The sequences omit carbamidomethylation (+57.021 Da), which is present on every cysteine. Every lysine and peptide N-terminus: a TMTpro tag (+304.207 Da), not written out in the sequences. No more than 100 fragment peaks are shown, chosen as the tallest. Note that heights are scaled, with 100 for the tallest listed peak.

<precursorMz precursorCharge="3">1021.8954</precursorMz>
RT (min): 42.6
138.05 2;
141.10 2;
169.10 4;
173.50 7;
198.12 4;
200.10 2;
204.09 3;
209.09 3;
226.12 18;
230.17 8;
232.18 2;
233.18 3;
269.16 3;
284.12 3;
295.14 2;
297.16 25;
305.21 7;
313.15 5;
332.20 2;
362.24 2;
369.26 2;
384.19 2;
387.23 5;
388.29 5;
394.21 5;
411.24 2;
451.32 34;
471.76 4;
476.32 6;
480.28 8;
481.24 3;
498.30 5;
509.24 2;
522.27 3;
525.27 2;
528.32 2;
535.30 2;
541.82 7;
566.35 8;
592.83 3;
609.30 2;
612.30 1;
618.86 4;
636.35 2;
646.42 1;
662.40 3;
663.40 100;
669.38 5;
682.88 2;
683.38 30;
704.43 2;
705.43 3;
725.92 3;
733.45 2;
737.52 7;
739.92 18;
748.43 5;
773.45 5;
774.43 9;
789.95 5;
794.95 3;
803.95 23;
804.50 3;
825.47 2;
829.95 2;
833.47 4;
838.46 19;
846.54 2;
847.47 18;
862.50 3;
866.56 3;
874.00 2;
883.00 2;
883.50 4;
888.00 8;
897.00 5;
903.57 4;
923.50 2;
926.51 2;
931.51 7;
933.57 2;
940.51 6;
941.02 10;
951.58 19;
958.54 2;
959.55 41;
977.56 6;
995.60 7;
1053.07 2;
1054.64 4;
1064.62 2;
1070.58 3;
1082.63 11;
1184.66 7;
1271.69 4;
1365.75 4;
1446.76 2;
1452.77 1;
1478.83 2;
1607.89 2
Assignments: 451.32: y1 +K | 566.35: y2 +D | 663.40: y3 +P | 332.20: y3++ | 862.50: y5 +AQ | 959.55: y6 +P | 480.28: y6++ | 1184.66: y8 +PQ | 592.83: y8++ | 1271.69: y9 +S | 636.35: y9++ | 737.52: b1 +K | 369.26: b1++ | 866.56: b2 +E | 995.60: b3 +E | 498.30: b3++ | 1082.63: b4 +S | 541.82: b4++ | 618.86: b6++ +PG | 1365.75: b7 +E | 683.38: b7++ | 1478.83: b8 +L | 739.92: b8++ | 803.95: b9++ +Q | 847.47: b10++ +S | 897.00: b11++ +V | 940.51: b12++ +S | 1053.07: b14++ +PQ | 773.45: y4-H2O | 774.43: y4-NH3 | 387.23: y4-H2O++ | 471.76: y6-NH3++ | 1070.58: y7-NH3 | 535.30: y7-H2O++ | 1064.62: b4-H2O | 794.95: b9-H2O++ | 838.46: b10-H2O++ | 888.00: b11-H2O++ | 931.51: b12-H2O++ | 1054.64: a4 | 141.10: internal PA-CO | 169.10: internal PA | 198.12: internal PQ-CO | 200.10: internal AQ | 226.12: internal PQ | 284.12: internal PGE | 295.14: internal SPQ-H2O | 297.16: internal QPA | 313.15: internal SPQ | 394.21: internal PQPA | 509.24: internal PAQPD | 522.27: internal PQPAQ | 525.27: internal PGELQ | 612.30: internal PGELQS | 305.21: intact tag | 941.02: b12++ isotope
Call: KEESPGELQSVSPQPAQPDK
Confidence: 0.99
Mods: only the fixed ones | Formula: C115[13C]21H222N28[15N]6O44 | Monoisotopic mass: 3062.6706 Da | Precursor error: -2.0 ppm | Share of listed intensity explained: 78% | Residues the ladder does not order: P5-G6, P13-Q14, A16-Q17

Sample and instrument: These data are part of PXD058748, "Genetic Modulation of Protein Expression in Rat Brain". Sample species: Rattus norvegicus. Digestion protease: trypsin. Mass spectrometer: Orbitrap Fusion. Fragmentation method: HCD.